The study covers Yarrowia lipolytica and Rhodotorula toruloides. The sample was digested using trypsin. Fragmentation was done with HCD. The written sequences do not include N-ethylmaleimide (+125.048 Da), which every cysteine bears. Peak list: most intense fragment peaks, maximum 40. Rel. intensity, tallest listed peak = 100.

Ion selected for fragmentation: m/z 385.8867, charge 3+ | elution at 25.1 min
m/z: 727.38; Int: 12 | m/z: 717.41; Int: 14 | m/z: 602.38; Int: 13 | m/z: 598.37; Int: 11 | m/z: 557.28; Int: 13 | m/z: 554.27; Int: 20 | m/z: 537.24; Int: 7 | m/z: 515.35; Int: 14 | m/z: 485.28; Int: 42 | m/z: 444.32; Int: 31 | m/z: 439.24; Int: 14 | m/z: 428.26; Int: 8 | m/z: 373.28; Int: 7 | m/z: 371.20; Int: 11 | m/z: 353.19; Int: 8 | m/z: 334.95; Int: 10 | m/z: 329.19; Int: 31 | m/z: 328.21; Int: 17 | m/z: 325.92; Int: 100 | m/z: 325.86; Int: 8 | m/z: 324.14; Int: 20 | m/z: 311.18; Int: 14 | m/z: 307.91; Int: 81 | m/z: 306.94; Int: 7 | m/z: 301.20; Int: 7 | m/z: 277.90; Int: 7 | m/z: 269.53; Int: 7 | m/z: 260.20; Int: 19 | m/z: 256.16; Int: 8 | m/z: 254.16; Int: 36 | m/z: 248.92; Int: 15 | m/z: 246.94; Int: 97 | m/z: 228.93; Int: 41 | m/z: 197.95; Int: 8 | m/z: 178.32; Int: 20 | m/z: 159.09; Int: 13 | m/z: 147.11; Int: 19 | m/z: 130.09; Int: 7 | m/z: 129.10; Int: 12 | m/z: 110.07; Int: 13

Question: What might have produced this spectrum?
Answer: RPGQDSAALIK - almost certain

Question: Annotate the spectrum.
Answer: y1 at 147.11, y2 at 260.20, y3 at 373.28, y4 at 444.32, y5 at 515.35, y6 at 602.38, y7 at 717.41, b2 at 254.16, b3 at 311.18, b4 at 439.24, b5 at 554.27, y1-H2O at 129.10, y1-NH3 at 130.09, b5-NH3 at 537.24, int(AAL) at 256.16

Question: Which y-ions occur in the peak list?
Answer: y1, y2, y3, y4, y5, y6 and y7.

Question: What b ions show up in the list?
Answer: b2, b3, b4 and b5.

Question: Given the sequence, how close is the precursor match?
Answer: Since the calculated m/z is 385.8875, the error works out to -2.2 ppm.

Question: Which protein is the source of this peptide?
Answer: WD repeat protein, Prp8 binding protein (Rt10032_c07g3130, A0A511KFG2, Rhodotorula toruloides), residues 46 to 56; the same sequence is also encoded elsewhere (other genes: 1).